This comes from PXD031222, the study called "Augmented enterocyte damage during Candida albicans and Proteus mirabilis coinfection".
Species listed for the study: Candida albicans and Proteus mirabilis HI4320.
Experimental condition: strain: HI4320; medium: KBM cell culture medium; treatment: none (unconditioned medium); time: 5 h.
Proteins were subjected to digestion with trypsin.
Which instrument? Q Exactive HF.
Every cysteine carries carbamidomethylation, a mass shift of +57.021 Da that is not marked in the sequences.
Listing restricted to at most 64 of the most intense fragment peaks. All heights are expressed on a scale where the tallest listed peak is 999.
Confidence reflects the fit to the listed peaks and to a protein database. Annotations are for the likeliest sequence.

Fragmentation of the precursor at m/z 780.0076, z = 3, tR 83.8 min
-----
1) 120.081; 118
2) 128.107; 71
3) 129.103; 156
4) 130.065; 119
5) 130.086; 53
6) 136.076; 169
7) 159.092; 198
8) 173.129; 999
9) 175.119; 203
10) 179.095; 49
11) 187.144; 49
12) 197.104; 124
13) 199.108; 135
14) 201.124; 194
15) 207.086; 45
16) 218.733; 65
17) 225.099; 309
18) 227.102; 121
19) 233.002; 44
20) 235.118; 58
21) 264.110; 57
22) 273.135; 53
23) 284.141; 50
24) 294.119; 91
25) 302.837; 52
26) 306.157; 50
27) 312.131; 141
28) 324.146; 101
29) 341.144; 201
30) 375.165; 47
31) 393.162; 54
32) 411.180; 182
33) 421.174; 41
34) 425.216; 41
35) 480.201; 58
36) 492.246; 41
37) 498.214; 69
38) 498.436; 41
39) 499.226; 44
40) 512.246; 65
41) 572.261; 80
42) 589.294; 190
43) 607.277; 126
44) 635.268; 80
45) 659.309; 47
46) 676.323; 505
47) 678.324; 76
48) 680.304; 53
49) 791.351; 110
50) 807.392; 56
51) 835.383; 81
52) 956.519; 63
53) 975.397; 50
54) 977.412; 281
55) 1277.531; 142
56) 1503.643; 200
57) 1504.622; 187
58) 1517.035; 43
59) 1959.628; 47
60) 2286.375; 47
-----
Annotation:
173.129,a2
676.323,y5
225.099,int. SH
977.412,y8
175.119,y1
341.144,int. PEN
1503.643,y12
159.092,Imm-W
201.124,b2
589.294,y4
411.180,int. HSW
1277.531,y10
312.131,int. SHS
199.108,int. PE-CO
197.104,int. SH-CO
227.102,int. PE
791.351,y6
324.146,int. WH
294.119,int. SHS-H2O
835.383,b7
572.261,y4-NH3
512.246,b5
480.201,y8-H2O^2+
235.118,int. HP
807.392,a7
680.304,b6-H2O
284.141,int. PW
306.157,y2
659.309,y5-NH3
207.086,int. SH-H2O
425.216,b4
492.246,y3
Interpretation: TVSHSWHPENWGEDSPWMR
Conf.: 99%
Modifications: none; Formula: C104H140N30O31S; Calculated monoisotopic mass: 2337.0021 Da; Mass error: -0.5 ppm; Backbone bonds with an ion: 12 of 18; Protein: Phosphoribosylformylglycinamidine synthase (purL, B4EZW3); Location: 1268-1286; Species: Proteus mirabilis; Precursor neutral mass: 2337.001 Da; Residues the ladder does not order: T1-V2, S3-H4, W6-H7, P8-E9, N10-W11, G12-E13